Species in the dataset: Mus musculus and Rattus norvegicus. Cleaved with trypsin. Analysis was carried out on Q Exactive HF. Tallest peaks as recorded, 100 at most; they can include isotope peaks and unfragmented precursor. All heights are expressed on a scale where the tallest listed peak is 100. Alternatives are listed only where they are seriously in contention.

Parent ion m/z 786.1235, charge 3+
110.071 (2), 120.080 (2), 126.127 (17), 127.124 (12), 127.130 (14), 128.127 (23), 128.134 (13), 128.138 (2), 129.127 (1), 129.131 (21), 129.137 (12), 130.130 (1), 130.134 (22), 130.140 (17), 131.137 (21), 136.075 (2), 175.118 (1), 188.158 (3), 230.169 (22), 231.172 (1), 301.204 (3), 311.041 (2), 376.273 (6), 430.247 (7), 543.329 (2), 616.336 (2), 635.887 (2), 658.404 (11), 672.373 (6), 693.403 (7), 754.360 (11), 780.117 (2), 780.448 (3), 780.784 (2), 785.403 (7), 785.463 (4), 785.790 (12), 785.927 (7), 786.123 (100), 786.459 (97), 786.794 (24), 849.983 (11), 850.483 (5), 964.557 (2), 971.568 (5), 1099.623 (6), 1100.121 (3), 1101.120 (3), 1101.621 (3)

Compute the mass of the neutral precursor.
The expression (m/z − 1.00728) × 3 evaluates to 2355.349 Da.

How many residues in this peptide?
Residue count: 15.

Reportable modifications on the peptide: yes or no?
Yes. What should be reported: a TMT 6/10/11-plex tag on the N-terminus, a TMT 6/10/11-plex tag on K7 and a TMT 6/10/11-plex tag on K15.

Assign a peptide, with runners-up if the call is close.
1) [TMT6plex]-AELEIQK[TMT6plex]DALEPGQK[TMT6plex] - 99%

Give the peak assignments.
p^3 786.123
p^3+i 786.459
p^3+2i 786.794
reporter 128.127
reporter 130.134
intact tag 230.169
reporter 129.131
reporter 131.137
reporter 126.127
reporter 130.140
reporter 127.130
reporter 128.134
reporter 127.124
reporter 129.137
y4 658.404
b11^2 849.983
b8^2 693.403
b2 430.247
b4 672.373
y1 376.273
b11^2+i 850.483
y7 971.568
p-H2O^3+i 780.448
b1 301.204
b3 543.329
p-H2O^3 780.117
p-H2O^3+2i 780.784
b7^2 635.887
reporter 128.138
intact tag+i 231.172
reporter 129.127
reporter 130.130